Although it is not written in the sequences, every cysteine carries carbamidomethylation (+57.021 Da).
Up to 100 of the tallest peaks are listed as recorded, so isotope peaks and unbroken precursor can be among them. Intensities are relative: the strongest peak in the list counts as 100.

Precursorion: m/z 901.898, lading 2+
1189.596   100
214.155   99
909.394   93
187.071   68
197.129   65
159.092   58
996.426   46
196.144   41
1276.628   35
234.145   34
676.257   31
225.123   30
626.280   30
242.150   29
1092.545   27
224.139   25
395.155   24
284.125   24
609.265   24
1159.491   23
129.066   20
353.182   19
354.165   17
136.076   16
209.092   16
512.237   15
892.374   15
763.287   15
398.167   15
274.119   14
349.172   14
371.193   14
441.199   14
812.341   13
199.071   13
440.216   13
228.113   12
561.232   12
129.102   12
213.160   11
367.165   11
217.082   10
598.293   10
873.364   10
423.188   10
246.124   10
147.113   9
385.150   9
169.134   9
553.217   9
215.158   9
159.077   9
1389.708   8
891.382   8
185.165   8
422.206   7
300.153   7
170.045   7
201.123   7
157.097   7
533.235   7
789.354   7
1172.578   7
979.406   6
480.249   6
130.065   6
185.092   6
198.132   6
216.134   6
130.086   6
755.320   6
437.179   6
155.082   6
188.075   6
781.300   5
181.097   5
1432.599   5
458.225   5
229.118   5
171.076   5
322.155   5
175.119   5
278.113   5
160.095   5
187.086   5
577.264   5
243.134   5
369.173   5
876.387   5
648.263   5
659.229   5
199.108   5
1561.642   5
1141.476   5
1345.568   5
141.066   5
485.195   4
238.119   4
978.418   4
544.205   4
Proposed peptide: QIESWYSPGENYDSK
Chance of being right: 0.99
Modified residues: none | Formula: C80H111N19O29 | Calculated monoisotopic mass: 1801.7795 Da | Precursor neutral mass: 1801.781 Da
Explained peaks:
* 129.102 = y1-H2O
* 130.086 = y1-NH3
* 136.076 = immonium Y
* 147.113 = y1
* 155.082 = int PG
* 157.097 = int SP-CO
* 159.077 = int GE-CO
* 159.092 = immonium W
* 160.095 = immonium W iso1
* 185.092 = int SP
* 187.071 = int GE
* 188.075 = int GE iso1
* 199.071 = int ES-H2O
* 214.155 = a2
* 215.158 = a2 iso1
* 216.134 = y2-H2O
* 217.082 = int ES
* 224.139 = b2-H2O
* 225.123 = b2-NH3
* 234.145 = y2
* 242.150 = b2
* 243.134 = int IE
* 246.124 = int SW-CO
* 274.119 = int SW
* 278.113 = int NY
* 284.125 = int PGE
* 349.172 = y3
* 353.182 = b3-H2O
* 354.165 = b3-NH3
* 371.193 = b3
* 398.167 = int PGEN
* 437.179 = int SWY
* 440.216 = b4-H2O
* 441.199 = b4-NH3
* 458.225 = b4
* 512.237 = y4
* 561.232 = int PGENY
* 626.280 = y5
* 676.257 = int PGENYD
* 755.320 = y6
* 789.354 = b6-H2O
* 812.341 = y7
* 876.387 = b7-H2O
* 891.382 = y8-H2O
* 892.374 = y8-NH3
* 909.394 = y8
* 978.418 = y9-H2O
* 979.406 = y9-NH3
* 996.426 = y9
* 1141.476 = y10-H2O
* 1159.491 = y10
* 1345.568 = y11
* 1432.599 = y12
* 1561.642 = y13

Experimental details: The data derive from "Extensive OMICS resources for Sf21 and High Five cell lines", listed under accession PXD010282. Species listed for the study: Spodoptera frugiperda and Trichoplusia ni. The protease here was trypsin. Note that fragments of known charge are reported as if singly charged.